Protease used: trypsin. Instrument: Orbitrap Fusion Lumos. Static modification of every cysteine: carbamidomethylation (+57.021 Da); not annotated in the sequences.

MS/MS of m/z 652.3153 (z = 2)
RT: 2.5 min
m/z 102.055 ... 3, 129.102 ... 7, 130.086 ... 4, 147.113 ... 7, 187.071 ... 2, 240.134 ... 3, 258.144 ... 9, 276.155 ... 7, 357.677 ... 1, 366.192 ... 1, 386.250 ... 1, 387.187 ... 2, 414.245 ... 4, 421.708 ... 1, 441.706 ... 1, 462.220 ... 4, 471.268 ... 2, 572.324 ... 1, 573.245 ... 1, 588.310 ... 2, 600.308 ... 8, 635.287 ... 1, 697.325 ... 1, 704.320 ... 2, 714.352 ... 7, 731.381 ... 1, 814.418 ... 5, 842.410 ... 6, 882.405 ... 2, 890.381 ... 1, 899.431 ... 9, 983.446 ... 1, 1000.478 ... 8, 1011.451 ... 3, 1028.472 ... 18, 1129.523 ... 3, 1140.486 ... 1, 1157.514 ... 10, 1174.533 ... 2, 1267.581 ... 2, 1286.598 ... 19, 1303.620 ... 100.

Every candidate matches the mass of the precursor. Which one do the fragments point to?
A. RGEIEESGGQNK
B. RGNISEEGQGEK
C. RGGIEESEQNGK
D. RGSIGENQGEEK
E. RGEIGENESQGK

D. Matched fragment ions of the b and y series: 4 for A, 4 for B, 2 for C, 15 for D and 2 for E.

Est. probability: 0.99
Annotation:
- 147.113: y1
- 276.155: y2
- 462.220: y4
- 704.320: y6
- 890.381: y8
- 414.245: b4
- 471.268: b5
- 600.308: b6
- 714.352: b7
- 357.677: b7²⁺
- 842.410: b8
- 421.708: b8²⁺
- 899.431: b9
- 1028.472: b10
- 1157.514: b11
- 129.102: y1-H2O
- 130.086: y1-NH3
- 258.144: y2-H2O
- 387.187: y3-H2O
- 573.245: y5-NH3
- 697.325: b7-NH3
- 882.405: b9-NH3
- 441.706: b9-NH3²⁺
- 1011.451: b10-NH3
- 1140.486: b11-NH3
- 386.250: a4
- 814.418: a8
- 1000.478: a10
- 1129.523: a11
- 1303.620: precursor
- 187.071: int(GE)
- 102.055: E immonium